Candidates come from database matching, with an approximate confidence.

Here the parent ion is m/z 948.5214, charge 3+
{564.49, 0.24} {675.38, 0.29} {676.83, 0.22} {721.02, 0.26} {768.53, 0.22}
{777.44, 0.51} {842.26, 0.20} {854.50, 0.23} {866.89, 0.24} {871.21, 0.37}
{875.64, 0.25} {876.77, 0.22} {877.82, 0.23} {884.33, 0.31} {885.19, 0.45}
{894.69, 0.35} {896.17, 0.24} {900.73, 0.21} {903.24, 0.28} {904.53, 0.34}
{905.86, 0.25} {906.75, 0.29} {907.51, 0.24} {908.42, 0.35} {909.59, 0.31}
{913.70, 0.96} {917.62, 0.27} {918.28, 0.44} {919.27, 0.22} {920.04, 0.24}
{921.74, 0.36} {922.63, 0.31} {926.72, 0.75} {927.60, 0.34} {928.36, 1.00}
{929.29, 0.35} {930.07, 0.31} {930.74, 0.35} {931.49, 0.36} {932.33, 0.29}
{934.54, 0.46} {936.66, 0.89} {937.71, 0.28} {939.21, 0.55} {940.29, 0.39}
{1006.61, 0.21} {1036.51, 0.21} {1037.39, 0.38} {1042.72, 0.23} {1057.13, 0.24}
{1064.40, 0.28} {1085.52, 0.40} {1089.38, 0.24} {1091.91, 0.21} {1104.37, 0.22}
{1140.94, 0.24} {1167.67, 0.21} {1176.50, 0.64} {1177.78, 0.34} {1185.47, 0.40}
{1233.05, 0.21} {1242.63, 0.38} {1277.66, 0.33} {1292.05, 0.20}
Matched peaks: 675.38 is y7, 875.64 is y9, 1104.37 is y11, 1042.72 is b9, 721.02 is b13++, 777.44 is b14++, 928.36 is b17++, 1085.52 is b20++, 1185.47 is b22++, 1277.66 is b24++, 768.53 is b14-H2O++
Ranking:
1) (carb)-VHVIDPPKIILDGLDADNTVTVIAGSK [0.30]
2) VHVIDPPK(carb)IILDGLDADNTVTVIAGSK [0.05]
The fragments leave the site open.
Precursor neutral mass: 2842.542 Da

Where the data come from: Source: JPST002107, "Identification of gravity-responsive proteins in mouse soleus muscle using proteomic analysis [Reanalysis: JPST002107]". Source species: Mus musculus. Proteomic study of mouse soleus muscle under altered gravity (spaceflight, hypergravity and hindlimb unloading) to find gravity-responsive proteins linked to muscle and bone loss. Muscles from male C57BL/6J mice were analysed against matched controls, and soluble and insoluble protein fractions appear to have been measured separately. Digestion was done with trypsin. Fragmentation by CID; spectra measured on LTQ Orbitrap Elite. Low-resolution MS/MS; allow 0.5 m/z on fragment masses.